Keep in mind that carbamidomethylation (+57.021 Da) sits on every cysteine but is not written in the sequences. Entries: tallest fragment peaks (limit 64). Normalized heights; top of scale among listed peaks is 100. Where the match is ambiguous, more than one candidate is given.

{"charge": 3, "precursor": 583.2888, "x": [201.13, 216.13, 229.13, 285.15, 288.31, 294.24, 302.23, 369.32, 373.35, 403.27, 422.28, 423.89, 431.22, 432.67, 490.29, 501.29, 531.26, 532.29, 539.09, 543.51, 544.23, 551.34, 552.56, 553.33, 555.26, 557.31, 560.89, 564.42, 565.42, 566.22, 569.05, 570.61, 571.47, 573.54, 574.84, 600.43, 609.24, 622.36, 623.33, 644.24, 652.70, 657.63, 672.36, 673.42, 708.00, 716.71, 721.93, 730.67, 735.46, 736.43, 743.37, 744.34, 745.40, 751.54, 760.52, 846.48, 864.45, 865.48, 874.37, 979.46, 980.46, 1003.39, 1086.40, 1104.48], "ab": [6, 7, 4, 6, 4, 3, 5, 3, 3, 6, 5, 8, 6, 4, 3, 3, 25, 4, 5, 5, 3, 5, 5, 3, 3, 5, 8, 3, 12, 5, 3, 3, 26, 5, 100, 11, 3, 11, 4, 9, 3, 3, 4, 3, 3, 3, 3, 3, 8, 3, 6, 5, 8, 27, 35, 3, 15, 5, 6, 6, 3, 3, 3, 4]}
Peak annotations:
mz,ion
403.27,y(3)
531.26,y(4)
745.40,y(6)
760.52,y(13)^2+
229.13,b(2)
557.31,b(5)
672.36,b(6)
743.37,b(7)
1003.39,b(9)
1104.48,b(10)
609.24,b(11)^2+
751.54,y(13)-H2O^2+
1086.40,b(10)-H2O
600.43,b(11)-H2O^2+
201.13,a(2)
532.29,y(4) M+1
Likeliest peptide: DISQLDAMETLQDLR
Confidence: very strong
Close rivals: none
Modified residues: none; Chemical formula: C72H122N20O28S; Mass error: -0.7 ppm; Bond coverage: 8 of 14; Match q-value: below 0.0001; Order not fixed by the main ion series: D1-I2, S3-L5, M8-E9, D13-R15

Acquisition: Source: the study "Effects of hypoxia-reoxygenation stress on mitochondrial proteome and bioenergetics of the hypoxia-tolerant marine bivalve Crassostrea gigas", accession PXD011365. The sample was taken from Magallana gigas. Conditions of this sample: material: gill mitochondria; extract: phosphoprotein-enriched mitochondrial proteins. Enzyme: trypsin. The fragment scans are low resolution (about ±0.5 m/z).